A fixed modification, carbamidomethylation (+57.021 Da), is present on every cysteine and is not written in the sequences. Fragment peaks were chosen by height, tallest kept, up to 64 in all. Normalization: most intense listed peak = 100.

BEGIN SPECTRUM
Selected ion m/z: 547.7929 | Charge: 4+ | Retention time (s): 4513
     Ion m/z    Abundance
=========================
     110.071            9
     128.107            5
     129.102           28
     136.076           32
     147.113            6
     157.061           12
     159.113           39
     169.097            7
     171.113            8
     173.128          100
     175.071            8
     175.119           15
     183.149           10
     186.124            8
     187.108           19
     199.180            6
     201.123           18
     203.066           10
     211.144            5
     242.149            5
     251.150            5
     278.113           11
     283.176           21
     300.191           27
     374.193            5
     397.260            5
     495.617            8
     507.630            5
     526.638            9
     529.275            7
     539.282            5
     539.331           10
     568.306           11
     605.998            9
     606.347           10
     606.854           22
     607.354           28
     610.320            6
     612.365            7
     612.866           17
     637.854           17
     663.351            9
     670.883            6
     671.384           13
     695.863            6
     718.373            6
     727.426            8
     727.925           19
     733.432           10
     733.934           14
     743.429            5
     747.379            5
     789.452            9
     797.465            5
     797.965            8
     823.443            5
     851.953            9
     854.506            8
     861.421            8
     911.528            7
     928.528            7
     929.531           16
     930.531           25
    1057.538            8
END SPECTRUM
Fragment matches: a2 at 173.128, imm Y at 136.076, y1-H2O at 129.102, b2 at 201.123, y15^3 at 568.306, y15^2 at 851.953, y18^3 at 663.351, imm H at 110.071, y16^3 at 605.998, y9 at 1057.538, y7 at 861.421, y9^2 at 529.275, y1 at 147.113, y12^2 at 718.373, y5 at 610.320, y6 at 747.379, y4 at 539.282, y14^2 at 823.443, y6^2 at 374.193
Best candidate: SIGDLGPLHLQPVNHAYQTK (0.99)
PTMs: none | Explained intensity: 35% | Species: Phaffia rhodozyma | Observed mass: 2187.142 Da | Order not shown by the fragments: S1-I2, G3-D4, P7-L8, H9-Q11, P12-V13, Y17-T19

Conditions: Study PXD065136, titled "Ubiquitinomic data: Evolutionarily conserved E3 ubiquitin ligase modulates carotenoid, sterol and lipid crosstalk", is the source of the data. Sample: Phaffia rhodozyma. The proteins had been digested by trypsin. Note that the data were acquired on Q Exactive HF-X with HCD fragmentation.